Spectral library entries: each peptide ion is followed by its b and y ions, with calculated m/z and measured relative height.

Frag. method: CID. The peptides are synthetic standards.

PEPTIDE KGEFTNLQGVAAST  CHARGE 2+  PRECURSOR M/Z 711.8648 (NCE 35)
207.098;2 (y2)
278.135;2 (y3)
349.172;11 (y4)
462.235;2 (b4)
488.248;2 (b9^2+)
505.262;7 (y6)
537.783;12 (b10^2+)
563.282;4 (b5)
573.301;41 (b11^2+)
608.820;100 (b12^2+)
633.320;9 (y7)
652.336;93 (b13^2+)
677.325;4 (b6)
746.404;3 (y8)
790.409;15 (b7)
860.447;2 (y9)
918.468;25 (b8)
961.495;2 (y10)
975.489;6 (b9)
1074.558;78 (b10)
1145.595;31 (b11)
1216.632;40 (b12)

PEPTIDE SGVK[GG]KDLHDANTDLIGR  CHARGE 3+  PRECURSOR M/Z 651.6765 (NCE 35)
232.140;4 (y2)
243.637;3 (b4^2+)
244.129;3 (b3)
345.224;5 (y3)
421.740;1 (b7^2+)
458.309;35 (y4)
486.267;17 (b4)
487.749;5 (y9^2+)
490.270;25 (b8^2+)
547.783;38 (b9^2+)
556.278;23 (y10^2+)
573.336;17 (y5)
583.302;38 (b10^2+)
612.820;100 (y11^2+)
640.323;43 (b11^2+)
670.334;7 (y12^2+)
674.383;22 (y6)
690.847;9 (b12^2+)
729.389;68 (b6)
734.381;31 (y13^2+)
748.360;24 (b13^2+)
788.426;31 (y7)
804.902;7 (b14^2+)
842.473;13 (b7)
855.450;16 (y14^2+)
859.463;32 (y8)
861.444;9 (b15^2+)
889.955;2 (b16^2+)
904.984;2 (y15^2+)
933.495;1 (y16^2+)
974.490;49 (y9)
979.532;2 (b8)
1111.549;1 (y10)

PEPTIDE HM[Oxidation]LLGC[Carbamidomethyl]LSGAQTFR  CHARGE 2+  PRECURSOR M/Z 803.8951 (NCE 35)
285.102;16 (b2)
322.187;4 (y2)
383.696;1 (y7^2+)
398.186;12 (b3)
421.207;2 (b7^2+)
423.235;9 (y3)
464.723;2 (b8^2+)
493.233;1 (b9^2+)
511.270;20 (b4)
520.253;1 (y9^2+)
528.752;2 (b10^2+)
548.764;2 (y10^2+)
551.294;12 (y4)
568.291;5 (b5)
592.781;1 (b11^2+)
605.306;5 (y11^2+)
622.331;7 (y5)
643.305;2 (b12^2+)
661.848;9 (y12^2+)
679.352;32 (y6)
716.839;7 (b13^2+)
728.322;15 (b6)
735.366;28 (y13^2+)
766.384;44 (y7)
841.406;13 (b7)
879.468;23 (y8)
928.438;12 (b8)
985.459;4 (b9)
1039.499;22 (y9)
1056.496;7 (b10)
1096.520;100 (y10)
1184.555;7 (b11)
1209.604;43 (y11)
1285.603;4 (b12)
1322.688;79 (y12)
1432.671;7 (b13)
1469.724;7 (y13)

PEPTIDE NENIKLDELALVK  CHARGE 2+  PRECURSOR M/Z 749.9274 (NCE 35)
244.093;19 (b2)
246.181;12 (y2)
358.136;41 (b3)
359.265;14 (y3)
430.302;12 (y4)
471.220;38 (b4)
478.738;2 (b8^2+)
514.821;12 (y9^2+)
535.280;5 (b9^2+)
543.386;22 (y5)
571.363;34 (y10^2+)
599.315;12 (b5)
627.340;14 (b11^2+)
628.385;57 (y11^2+)
672.429;29 (y6)
676.875;9 (b12^2+)
692.906;22 (y12^2+)
712.399;24 (b6)
787.456;40 (y7)
827.426;24 (b7)
900.540;95 (y8)
956.468;14 (b8)
1028.635;100 (y9)
1069.552;9 (b9)
1140.589;22 (b10)
1141.719;31 (y10)
1253.674;22 (b11)
1255.762;10 (y11)
1352.742;19 (b12)

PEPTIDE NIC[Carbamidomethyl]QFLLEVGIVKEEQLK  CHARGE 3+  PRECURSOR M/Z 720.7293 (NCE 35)
228.134;2 (b2)
388.165;2 (b3)
493.798;2 (y8^2+)
522.308;2 (y9^2+)
571.843;1 (y10^2+)
636.364;2 (y11^2+)
646.341;6 (y5)
692.906;8 (y12^2+)
749.448;6 (y13^2+)
822.982;10 (y14^2+)
887.011;16 (y15^2+)
950.995;1 (b16^2+)
967.027;100 (y16^2+)